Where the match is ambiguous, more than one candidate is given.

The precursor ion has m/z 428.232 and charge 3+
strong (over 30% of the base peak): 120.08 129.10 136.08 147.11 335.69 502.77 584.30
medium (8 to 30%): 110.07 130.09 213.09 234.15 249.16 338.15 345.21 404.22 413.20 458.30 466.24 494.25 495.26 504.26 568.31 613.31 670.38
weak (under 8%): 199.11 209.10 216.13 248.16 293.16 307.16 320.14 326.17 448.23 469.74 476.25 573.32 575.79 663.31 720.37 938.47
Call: FKEAHPDIPTK (99%)
Modified residues: none | Matched intensity: 74% | Bonds covered: 9 of 10 | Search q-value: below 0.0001
Peak annotations: 110.07 immonium H; 120.08 immonium F; 129.10 y1-H2O; 130.09 y1-NH3; 147.11 y1; 199.11 internal PT; 209.10 internal AH; 213.09 internal PD; 248.16 y2; 307.16 b5²⁺; 320.14 internal EAH-H2O; 326.17 internal PDI; 335.69 y6²⁺; 338.15 internal EAH; 345.21 y3; 404.22 y7²⁺; 413.20 b7²⁺; 458.30 y4; 466.24 internal KEAH; 469.74 b8²⁺; 476.25 b4; 495.26 y9-H2O²⁺; 504.26 y9²⁺; 568.31 y10²⁺; 573.32 y5; 613.31 b5; 670.38 y6; 938.47 b8

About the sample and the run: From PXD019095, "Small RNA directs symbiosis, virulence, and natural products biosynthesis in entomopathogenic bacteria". organism=Photorhabdus laumondii. Digestion was done with trypsin. Instrument of acquisition: Q Exactive.